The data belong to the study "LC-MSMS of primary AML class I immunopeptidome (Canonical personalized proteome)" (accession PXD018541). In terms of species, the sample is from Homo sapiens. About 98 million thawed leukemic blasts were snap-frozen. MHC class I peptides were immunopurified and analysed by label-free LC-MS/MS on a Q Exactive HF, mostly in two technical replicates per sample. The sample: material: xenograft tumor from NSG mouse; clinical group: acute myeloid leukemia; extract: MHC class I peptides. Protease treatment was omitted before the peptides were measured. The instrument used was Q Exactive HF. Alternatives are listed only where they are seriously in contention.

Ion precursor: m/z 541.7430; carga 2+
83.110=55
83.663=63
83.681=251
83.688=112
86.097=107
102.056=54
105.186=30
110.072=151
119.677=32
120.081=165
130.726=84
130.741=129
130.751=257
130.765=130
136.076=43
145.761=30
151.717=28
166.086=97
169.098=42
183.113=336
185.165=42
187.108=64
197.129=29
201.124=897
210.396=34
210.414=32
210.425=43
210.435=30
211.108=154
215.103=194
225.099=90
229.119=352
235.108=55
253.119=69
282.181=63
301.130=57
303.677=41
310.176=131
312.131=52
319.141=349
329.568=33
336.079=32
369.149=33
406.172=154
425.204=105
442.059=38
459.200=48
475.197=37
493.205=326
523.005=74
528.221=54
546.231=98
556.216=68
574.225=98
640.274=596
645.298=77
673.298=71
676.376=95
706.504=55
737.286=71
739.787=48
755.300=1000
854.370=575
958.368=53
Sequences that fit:
1) EVVDFSSHY, 0.99
PTMs: none | Precursor mass error: -0.2 ppm | Matched intensity: 65% | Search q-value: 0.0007 | Taxon: Homo sapiens | Precursor neutral mass: 1081.471 Da | Order not fixed by the main ion series: E1-V2, H8-Y9
Assignments: a1 at 102.06; Imm-H at 110.07; Imm-F at 120.08; Imm-Y at 136.08; VD-CO internal at 187.11; a2 at 201.12; b2-H2O at 211.11; VD internal at 215.10; SH internal at 225.10; b2 at 229.12; FS internal at 235.11; y2-H2O at 301.13; b3-H2O at 310.18; SSH internal at 312.13; y2 at 319.14; y6-H2O^2 at 369.15; y3 at 406.17; b4-H2O at 425.20; FSSH internal at 459.20; y4-H2O at 475.20; y4 at 493.21; y5 at 640.27; y6-H2O at 737.29; y6 at 755.30; y7 at 854.37